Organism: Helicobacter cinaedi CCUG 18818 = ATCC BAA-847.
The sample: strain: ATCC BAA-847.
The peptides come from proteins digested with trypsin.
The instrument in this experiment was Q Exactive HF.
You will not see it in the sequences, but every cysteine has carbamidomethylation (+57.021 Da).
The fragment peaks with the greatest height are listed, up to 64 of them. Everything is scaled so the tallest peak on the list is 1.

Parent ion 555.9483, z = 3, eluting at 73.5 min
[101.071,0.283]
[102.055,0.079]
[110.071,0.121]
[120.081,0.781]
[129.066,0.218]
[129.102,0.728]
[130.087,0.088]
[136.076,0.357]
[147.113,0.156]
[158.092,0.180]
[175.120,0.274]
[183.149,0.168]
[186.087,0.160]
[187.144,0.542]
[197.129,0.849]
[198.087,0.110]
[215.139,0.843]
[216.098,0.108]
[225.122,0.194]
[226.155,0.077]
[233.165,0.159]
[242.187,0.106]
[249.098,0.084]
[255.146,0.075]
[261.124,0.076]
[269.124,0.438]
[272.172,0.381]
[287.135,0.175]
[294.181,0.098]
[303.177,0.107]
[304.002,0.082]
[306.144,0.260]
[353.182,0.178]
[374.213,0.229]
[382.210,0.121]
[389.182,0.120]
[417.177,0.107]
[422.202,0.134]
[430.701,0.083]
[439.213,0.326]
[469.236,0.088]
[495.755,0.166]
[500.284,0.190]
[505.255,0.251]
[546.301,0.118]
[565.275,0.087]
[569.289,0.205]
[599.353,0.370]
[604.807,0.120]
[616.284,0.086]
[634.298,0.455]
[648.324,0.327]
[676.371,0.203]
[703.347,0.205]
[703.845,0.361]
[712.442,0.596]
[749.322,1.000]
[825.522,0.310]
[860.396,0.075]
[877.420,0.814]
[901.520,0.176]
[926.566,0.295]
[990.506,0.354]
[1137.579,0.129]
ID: EIQSAFLKDEMAQR [0.99]
PTMs: none | Chemical formula: C71H116N20O24S | Cleavages seen: 11 of 13 | Species: Helicobacter cinaedi | Measured neutral mass: 1664.823 Da
Assignments: 175.120 is y1, 303.177 is y2, 374.213 is y3, 505.255 is y4, 634.298 is y5, 749.322 is y6, 877.420 is y7, 439.213 is y7 2+, 990.506 is y8, 495.755 is y8 2+, 1137.579 is y9, 569.289 is y9 2+, 604.807 is y10 2+, 648.324 is y11 2+, 158.092 is y1-NH3, 616.284 is y5-H2O, 860.396 is y7-NH3, 430.701 is y7-NH3 2+, 703.347 is y12-H2O 2+, 703.845 is y12-NH3 2+, 225.122 is b2-H2O, 353.182 is b3-H2O, 102.055 is a1, 215.139 is a2, 198.087 is internal-QS-H2O, 216.098 is internal-QS, 242.187 is internal-LK, 306.144 is internal-SAF, 101.071 is imm(Q), 120.081 is imm(F)
Probable co-eluting peptide: NATILVVEPR (2+, m/z 556.33): 186.087 is b2, 272.172 is y2, 287.135 is b3, 500.284 is y4, 599.353 is y5, 825.522 is y7, 926.566 is y8